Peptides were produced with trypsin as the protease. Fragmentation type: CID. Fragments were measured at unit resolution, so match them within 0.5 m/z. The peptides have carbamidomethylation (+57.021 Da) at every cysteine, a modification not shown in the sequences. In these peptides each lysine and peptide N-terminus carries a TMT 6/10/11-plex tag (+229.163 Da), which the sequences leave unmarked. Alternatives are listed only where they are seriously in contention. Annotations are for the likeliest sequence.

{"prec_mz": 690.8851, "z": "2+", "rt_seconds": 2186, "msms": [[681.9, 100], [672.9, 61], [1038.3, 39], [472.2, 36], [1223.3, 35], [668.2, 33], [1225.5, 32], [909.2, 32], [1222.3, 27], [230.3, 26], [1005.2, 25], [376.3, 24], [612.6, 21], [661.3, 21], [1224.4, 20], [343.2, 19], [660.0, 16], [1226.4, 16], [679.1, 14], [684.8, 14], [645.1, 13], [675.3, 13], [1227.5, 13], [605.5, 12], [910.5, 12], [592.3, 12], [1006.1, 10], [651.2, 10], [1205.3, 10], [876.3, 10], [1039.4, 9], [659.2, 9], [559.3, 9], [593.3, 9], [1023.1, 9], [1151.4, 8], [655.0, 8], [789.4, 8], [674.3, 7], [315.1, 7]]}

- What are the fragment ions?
  * 315.1 = a1
* 343.2 = b1
* 376.3 = y1
* 472.2 = b2
* 559.3 = b3
* 592.3 = y3
* 675.3 = y4-H2O
* 681.9 = precursor-H2O++
* 789.4 = b5
* 876.3 = b6
* 909.2 = y6
* 1005.2 = b7
* 1006.1 = b7 isotope
* 1038.3 = y7
* 1039.4 = y7 isotope

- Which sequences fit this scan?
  {"IESETSEK": "very strong, 98%"}